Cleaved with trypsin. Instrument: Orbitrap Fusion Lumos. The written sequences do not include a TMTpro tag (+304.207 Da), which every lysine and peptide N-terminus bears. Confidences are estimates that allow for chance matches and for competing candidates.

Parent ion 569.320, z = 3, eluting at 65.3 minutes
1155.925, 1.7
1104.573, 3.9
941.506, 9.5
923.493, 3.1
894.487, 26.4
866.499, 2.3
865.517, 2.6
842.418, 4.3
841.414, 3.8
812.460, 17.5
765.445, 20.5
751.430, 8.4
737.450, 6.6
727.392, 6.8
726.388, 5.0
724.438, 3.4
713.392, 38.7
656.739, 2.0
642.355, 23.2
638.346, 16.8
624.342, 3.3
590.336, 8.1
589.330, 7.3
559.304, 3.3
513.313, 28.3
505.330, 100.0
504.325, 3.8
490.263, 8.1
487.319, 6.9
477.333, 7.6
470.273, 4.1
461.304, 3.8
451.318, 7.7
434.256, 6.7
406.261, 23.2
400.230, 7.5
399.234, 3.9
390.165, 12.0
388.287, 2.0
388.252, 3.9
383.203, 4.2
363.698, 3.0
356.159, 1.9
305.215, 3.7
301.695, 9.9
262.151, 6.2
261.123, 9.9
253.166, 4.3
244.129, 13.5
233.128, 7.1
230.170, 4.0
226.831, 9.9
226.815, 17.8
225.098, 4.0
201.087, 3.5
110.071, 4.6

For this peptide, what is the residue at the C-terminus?
That is glutamine (Q).

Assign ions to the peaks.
{"244.129": "y2 +PQ", "400.230": "y3 +R", "513.313": "y4 +I", "642.355": "y5 +E", "713.392": "y6 +A", "812.460": "y7 +V", "941.506": "y8 +E", "1104.573": "y9 +Y", "406.261": "b1 +T", "505.330": "b2 +V", "765.445": "b4 +PY", "894.487": "b5 +E", "383.203": "y3-NH3", "624.342": "y5-H2O", "923.493": "y8-H2O", "487.319": "b2-H2O", "477.333": "a2", "737.450": "a4", "201.087": "int. AE", "233.128": "int. PY-CO", "261.123": "int. PY", "390.165": "int. PYE", "399.234": "int. EIR", "470.273": "int. AEIR", "305.215": "cleaved tag"}

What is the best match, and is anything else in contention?
TVPYEVAEIRPQ (prob. 0.99)